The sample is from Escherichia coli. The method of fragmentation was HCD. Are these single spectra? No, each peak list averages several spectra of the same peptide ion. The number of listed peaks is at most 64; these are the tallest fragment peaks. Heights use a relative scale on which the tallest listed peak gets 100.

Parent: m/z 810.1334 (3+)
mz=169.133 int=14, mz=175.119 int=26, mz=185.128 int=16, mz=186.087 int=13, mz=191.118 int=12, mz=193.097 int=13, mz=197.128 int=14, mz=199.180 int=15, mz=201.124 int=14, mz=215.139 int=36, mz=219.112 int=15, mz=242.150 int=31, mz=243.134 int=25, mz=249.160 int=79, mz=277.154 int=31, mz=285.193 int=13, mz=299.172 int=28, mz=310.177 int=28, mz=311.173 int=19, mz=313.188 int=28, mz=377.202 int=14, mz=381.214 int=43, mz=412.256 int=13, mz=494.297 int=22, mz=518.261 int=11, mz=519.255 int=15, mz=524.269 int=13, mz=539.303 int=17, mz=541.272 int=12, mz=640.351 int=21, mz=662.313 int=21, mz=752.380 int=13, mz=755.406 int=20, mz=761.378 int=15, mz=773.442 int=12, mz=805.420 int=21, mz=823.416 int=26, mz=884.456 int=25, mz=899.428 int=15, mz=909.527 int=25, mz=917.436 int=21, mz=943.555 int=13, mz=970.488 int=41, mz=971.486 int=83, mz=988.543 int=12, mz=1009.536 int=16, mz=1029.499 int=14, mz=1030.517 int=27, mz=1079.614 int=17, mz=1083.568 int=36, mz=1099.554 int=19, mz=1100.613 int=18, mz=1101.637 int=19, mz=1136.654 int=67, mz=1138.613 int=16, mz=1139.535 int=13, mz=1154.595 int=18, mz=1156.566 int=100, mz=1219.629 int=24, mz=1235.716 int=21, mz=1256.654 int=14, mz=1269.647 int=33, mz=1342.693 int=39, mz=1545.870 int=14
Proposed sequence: AIGAVMGGLLGGPVVGGLVGLTGGLHR 99%
Formula: C108H186N32O29S
Theoretical neutral mass: 2427.3784 Da
Source protein: Sensor histidine kinase BtsS (btsS, P0AD14)
Location: 73-99
Organism: Escherichia coli
Assigned peaks:
175.119 → y1
185.128 → b2
242.150 → b3
285.193 → a4
311.173 → internal GGPV
313.188 → b4
412.256 → b5
539.303 → y5
640.351 → y6
773.442 → y17^2
909.527 → y9
943.555 → y21^2
1079.614 → y11
1136.654 → y12
1235.716 → y13
1545.870 → y17